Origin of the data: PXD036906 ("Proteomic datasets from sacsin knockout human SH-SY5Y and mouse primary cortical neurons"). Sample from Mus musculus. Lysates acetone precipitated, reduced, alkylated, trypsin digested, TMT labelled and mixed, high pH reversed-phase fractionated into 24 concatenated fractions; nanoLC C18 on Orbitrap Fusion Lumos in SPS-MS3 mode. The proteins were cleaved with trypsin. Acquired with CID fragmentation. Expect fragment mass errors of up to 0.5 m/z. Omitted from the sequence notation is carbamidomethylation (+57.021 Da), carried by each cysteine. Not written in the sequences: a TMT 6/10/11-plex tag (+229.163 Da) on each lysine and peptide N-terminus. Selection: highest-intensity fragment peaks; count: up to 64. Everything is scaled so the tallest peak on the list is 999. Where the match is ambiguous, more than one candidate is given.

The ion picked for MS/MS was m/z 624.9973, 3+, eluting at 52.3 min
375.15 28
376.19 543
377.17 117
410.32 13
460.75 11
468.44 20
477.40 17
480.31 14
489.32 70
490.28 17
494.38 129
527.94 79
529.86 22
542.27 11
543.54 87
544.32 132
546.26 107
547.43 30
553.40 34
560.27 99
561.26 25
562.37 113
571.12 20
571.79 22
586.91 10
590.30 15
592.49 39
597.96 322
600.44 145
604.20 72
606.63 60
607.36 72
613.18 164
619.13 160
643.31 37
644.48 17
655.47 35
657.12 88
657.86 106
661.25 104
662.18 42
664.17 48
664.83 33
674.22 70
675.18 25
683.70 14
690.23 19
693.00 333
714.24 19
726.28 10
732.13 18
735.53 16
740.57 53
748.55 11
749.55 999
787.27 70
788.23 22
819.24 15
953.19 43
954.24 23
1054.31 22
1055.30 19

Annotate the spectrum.
mz,ion
376.19,y1
377.17,y1 isotope
489.32,y2
490.28,y2 isotope
546.26,y3
547.43,y3 isotope
562.37,b8-H2O++
597.96,b9-H2O++
606.63,b9++
619.13,parent-H2O+++
643.31,y4-H2O
644.48,y4-H2O isotope
661.25,y4
662.18,y4 isotope
664.17,b10++
693.00,b11++
749.55,b12++
1054.31,b7

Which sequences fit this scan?
AIECSYTSADGLK
Probability correct: 0.99

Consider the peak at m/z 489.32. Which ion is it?
mz=489.32; ion=y2; description=the last 2 residues (LK), charge 1+

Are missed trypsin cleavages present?
The peptide contains none.

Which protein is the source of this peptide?
7-dehydrocholesterol reductase (Dhcr7, O88455), residues 373 to 385.